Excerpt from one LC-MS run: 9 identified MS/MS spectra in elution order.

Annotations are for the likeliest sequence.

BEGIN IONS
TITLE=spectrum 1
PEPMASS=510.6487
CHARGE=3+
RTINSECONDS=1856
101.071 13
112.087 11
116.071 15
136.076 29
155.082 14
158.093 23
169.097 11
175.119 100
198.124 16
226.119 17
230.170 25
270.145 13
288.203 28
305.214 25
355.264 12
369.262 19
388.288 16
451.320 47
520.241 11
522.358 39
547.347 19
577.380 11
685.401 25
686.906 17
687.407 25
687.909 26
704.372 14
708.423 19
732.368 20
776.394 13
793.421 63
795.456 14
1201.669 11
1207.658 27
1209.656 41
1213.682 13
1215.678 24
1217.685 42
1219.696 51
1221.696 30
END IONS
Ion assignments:
- imm. R-NH3, 112.087
- imm. Y, 136.076
- y(1)-NH3, 158.093
- y(1), 175.119
- internal PAT, 270.145
- cleaved tag, 305.214
- b(1)++, 369.262
- internal PATSY, 520.241
- b(5)++, 547.347
- y(7)-NH3, 776.394
- y(7), 793.421
Interpretation: (tmtpro)-K(tmtpro)PATSYVR - very likely, 90%
Share of listed intensity explained: 33%
From protein: Large ribosomal subunit protein eL28 (RPL28, P46779)

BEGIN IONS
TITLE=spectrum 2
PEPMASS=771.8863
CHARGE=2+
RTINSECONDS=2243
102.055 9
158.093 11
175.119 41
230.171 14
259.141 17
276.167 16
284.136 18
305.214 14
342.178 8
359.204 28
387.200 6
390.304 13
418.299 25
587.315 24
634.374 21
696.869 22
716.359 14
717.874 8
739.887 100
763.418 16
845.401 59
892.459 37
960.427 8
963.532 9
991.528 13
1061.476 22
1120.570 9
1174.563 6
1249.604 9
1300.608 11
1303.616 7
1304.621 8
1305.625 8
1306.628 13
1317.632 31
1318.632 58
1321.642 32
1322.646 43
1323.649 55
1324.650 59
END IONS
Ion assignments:
- imm. E, 102.055
- y(1)-NH3, 158.093
- y(1), 175.119
- y(2)-NH3, 259.141
- y(2), 276.167
- cleaved tag, 305.214
- y(3)-CH4SO, 359.204
- a(1), 390.304
- b(1), 418.299
- y(5)-CH4SO, 587.315
- b(3), 634.374
- y(6)-CH4SO, 716.359
- precursor-CH4SO++, 739.887
- b(4), 763.418
- y(7)-CH4SO, 845.401
- b(5), 892.459
- y(8)-CH4SO, 960.427
- a(6), 963.532
- b(6), 991.528
- y(9)-CH4SO, 1061.476
- b(7), 1120.570
- b(8)-H2O, 1249.604
Interpretation: (tmtpro)-LTDEEVEM(ox)TR - near certain, 99%
Share of listed intensity explained: 56%
From protein: Mitochondrial-processing peptidase subunit alpha (PMPCA, Q10713)

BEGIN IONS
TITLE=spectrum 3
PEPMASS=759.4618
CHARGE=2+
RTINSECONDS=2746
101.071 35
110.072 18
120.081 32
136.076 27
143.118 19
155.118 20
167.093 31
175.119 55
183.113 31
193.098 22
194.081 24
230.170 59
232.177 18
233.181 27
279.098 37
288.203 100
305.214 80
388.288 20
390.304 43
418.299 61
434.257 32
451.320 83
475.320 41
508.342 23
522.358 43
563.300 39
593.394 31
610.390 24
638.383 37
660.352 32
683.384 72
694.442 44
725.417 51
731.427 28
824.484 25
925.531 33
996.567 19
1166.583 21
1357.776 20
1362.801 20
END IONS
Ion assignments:
- imm. Y, 136.076
- cleaved tag, 305.214
- a(1), 390.304
- b(1), 418.299
- y(1), 451.320
- b(2), 475.320
- y(2), 522.358
- y(3), 593.394
- a(3), 610.390
- b(3), 638.383
- y(4), 694.442
- b(4), 725.417
- b(5), 824.484
- b(6), 925.531
- b(7), 996.567
Interpretation: (tmtpro)-LGYSVTAAK(tmtpro) - near certain, 99%
Share of listed intensity explained: 43%
From protein: Sideroflexin-3 (SFXN3, Q9BWM7)

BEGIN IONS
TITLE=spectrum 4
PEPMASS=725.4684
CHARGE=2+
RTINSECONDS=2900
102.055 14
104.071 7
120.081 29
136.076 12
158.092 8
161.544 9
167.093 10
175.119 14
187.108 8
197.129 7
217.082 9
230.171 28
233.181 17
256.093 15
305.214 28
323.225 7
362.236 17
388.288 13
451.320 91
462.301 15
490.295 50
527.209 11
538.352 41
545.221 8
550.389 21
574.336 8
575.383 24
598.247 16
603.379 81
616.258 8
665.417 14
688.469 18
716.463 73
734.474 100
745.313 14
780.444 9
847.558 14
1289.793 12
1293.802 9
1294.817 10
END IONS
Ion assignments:
- internal VS, 187.108
- internal PV, 197.129
- cleaved tag, 305.214
- b(1), 362.236
- y(1), 451.320
- a(2), 462.301
- b(2), 490.295
- y(2), 538.352
- a(3), 575.383
- b(3), 603.379
- a(4), 688.469
- b(4), 716.463
- y(4), 734.474
- y(5), 847.558
Interpretation: (tmtpro)-GQLLPVSK(tmtpro) - near certain, 99%
Share of listed intensity explained: 63%
From protein: Epiplakin (EPPK1, P58107)

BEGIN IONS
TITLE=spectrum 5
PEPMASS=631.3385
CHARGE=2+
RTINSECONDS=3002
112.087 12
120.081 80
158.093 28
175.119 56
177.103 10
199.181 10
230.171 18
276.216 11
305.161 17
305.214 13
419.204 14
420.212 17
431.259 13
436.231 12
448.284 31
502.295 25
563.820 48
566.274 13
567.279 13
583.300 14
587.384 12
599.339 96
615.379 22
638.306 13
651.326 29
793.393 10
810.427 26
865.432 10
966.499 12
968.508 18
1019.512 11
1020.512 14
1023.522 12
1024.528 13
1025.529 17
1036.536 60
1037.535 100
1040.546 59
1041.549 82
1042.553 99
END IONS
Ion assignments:
- imm. R-NH3, 112.087
- imm. F, 120.081
- y(1)-NH3, 158.093
- y(1), 175.119
- y(2)-NH3, 305.161
- cleaved tag, 305.214
- y(4)-NH3, 419.204
- y(4), 436.231
- b(2)-CH4SO, 502.295
- y(5)-NH3, 566.274
- y(5), 583.300
- precursor-CH4SO++, 599.339
- b(3)-CH4SO, 615.379
- y(7)-NH3, 793.393
- y(7), 810.427
Interpretation: (tmtpro)-M(ox)NIFGGFR - near certain, 99%
Share of listed intensity explained: 37%
From protein: Mitochondrial adenyl nucleotide antiporter SLC25A24 (SLC25A24, Q6NUK1)

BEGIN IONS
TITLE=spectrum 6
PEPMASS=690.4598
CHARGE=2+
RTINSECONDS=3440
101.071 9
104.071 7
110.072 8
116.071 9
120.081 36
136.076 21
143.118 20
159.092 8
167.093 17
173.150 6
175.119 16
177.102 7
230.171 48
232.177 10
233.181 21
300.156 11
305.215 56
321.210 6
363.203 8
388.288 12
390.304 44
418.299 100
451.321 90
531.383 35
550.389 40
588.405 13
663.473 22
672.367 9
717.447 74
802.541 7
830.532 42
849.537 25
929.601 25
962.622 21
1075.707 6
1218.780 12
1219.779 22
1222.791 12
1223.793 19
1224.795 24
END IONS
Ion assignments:
- internal LGE, 300.156
- cleaved tag, 305.215
- a(1), 390.304
- b(1), 418.299
- y(1), 451.321
- b(2), 531.383
- y(2), 550.389
- b(3), 588.405
- y(3), 663.473
- b(4), 717.447
- a(5), 802.541
- b(5), 830.532
- y(5), 849.537
- b(6), 929.601
- y(6), 962.622
Interpretation: (tmtpro)-LLGEIVK(tmtpro) - very likely, 85%; else (tmtpro)-ILGELVK(tmtpro) - long shot, 10%
Mass alone cannot separate the I and L versions.
Share of listed intensity explained: 62%

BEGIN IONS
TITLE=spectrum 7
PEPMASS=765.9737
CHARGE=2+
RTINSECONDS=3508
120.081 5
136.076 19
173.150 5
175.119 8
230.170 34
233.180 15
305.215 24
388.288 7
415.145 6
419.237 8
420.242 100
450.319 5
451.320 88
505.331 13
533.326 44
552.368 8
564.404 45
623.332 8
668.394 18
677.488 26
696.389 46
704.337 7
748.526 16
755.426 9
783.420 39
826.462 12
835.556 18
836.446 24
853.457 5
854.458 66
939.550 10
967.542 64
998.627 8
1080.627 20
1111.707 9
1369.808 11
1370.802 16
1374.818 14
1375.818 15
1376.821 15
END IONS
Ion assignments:
- imm. Y, 136.076
- cleaved tag, 305.215
- b(1), 420.242
- y(1), 451.320
- a(2), 505.331
- b(2), 533.326
- y(2), 564.404
- a(3), 668.394
- y(3), 677.488
- b(3), 696.389
- y(4), 748.526
- a(4), 755.426
- b(4), 783.420
- a(5), 826.462
- y(5), 835.556
- b(5)-H2O, 836.446
- b(5), 854.458
- a(6), 939.550
- b(6), 967.542
- y(6), 998.627
- b(7), 1080.627
- y(7), 1111.707
Interpretation: (tmtpro)-DLYSALIK(tmtpro) - near certain, 99%
Share of listed intensity explained: 79%
From protein: CAAX prenyl protease 1 homolog (ZMPSTE24, O75844)

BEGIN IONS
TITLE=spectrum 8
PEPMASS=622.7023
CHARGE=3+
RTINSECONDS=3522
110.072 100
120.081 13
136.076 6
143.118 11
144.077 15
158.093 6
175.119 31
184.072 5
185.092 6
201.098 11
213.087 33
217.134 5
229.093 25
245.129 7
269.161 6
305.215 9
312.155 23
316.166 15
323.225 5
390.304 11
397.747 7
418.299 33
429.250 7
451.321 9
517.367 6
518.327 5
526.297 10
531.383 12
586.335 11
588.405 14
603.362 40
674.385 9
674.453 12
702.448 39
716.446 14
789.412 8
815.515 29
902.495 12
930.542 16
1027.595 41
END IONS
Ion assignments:
- imm. H, 110.072
- imm. F, 120.081
- y(1)-NH3, 158.093
- y(1), 175.119
- internal PD-CO, 185.092
- internal PD, 213.087
- internal PF-CO, 217.134
- internal PF, 245.129
- cleaved tag, 305.215
- internal PDV, 312.155
- internal PFA, 316.166
- a(1), 390.304
- b(1), 418.299
- internal LPFA, 429.250
- b(7)++, 526.297
- b(2), 531.383
- y(5)-NH3, 586.335
- b(3), 588.405
- y(5), 603.362
- a(4), 674.453
- b(4), 702.448
- y(6), 716.446
- y(7), 815.515
- y(8), 930.542
- y(9), 1027.595
Interpretation: (tmtpro)-LIGNHPDVLPFALR - near certain, 99%
Share of listed intensity explained: 79%
From protein: Midasin (MDN1, Q9NU22)

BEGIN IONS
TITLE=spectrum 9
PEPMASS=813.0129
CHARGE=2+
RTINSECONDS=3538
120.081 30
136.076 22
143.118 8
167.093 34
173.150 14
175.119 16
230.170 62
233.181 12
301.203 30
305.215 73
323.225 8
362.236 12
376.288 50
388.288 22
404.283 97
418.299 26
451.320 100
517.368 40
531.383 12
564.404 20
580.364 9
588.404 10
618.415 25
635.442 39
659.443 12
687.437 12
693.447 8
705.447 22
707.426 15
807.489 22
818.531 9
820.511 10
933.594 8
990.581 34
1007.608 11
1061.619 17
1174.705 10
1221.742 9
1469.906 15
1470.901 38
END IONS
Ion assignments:
- cleaved tag, 305.215
- a(1), 376.288
- b(1), 404.283
- y(1), 451.320
- b(2), 517.368
- y(2), 564.404
- b(3), 618.415
- y(3), 635.442
- b(4)-H2O, 687.437
- b(4), 705.447
- y(5), 807.489
- b(5), 818.531
- b(7), 990.581
- y(7), 1007.608
- b(8), 1061.619
- b(9), 1174.705
- y(9), 1221.742
Interpretation: (tmtpro)-VLTSLGDAIK(tmtpro) - near certain, 99%
Share of listed intensity explained: 57%
From protein: Hemoglobin subunit gamma-2 (HBG2, P69892)

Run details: Material from Homo sapiens was analysed. Recorded for this sample: strain: HEK293; material: cells; fraction: 18. Cleavage enzyme: trypsin. Acquisition details: instrument Q Exactive, fragmentation HCD.